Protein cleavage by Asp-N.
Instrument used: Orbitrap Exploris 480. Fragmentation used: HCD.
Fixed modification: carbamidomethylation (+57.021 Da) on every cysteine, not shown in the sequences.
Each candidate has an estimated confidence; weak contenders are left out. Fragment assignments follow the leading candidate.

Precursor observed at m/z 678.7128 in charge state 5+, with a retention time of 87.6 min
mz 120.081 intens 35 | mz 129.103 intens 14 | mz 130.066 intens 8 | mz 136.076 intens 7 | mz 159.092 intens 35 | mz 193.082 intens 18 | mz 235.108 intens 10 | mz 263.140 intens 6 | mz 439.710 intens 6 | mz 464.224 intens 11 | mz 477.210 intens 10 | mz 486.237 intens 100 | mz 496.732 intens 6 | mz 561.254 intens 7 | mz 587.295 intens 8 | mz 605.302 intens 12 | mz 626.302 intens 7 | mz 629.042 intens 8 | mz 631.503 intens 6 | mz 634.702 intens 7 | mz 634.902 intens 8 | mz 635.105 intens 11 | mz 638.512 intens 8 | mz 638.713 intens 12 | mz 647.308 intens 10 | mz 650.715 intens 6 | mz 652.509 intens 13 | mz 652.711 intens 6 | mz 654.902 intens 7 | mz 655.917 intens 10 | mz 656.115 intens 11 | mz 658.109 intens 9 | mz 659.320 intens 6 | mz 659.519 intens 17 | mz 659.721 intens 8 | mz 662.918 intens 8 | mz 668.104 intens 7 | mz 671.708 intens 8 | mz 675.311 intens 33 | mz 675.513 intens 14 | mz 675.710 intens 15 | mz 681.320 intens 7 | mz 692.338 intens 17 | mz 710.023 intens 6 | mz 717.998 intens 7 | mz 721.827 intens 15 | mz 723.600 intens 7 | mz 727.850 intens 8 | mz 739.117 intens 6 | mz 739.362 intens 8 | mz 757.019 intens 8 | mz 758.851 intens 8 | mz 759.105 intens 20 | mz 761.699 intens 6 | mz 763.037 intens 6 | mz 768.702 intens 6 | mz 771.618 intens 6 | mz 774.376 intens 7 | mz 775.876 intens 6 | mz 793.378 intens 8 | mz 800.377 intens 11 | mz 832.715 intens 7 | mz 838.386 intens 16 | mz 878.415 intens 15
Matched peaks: 486.237: b9-H3PO4++, 120.081: F immonium, 159.092: W immonium, 675.311: y11++, 193.082: y2, 692.338: y6, 878.415: y7, 721.827: b12++, 605.302: y5, 477.210: y4, 235.108: internal FS, 757.019: b19+++, 587.295: y5-H2O, 561.254: y9++, 136.076: Y immonium, 774.376: y19+++, 439.710: y7++, 496.732: y8++
Best match: DSNSRRATT(ph)PLYHGFKEVEENWSKHFSS (outside chance); else DS(ph)NSRRATTPLYHGFKEVEENWSKHFSS (outside chance); else DSNS(ph)RRATTPLYHGFKEVEENWSKHFSS (outside chance); else DSNSRRAT(ph)TPLYHGFKEVEENWSKHFSS (outside chance)
The doubt is over which residue is modified.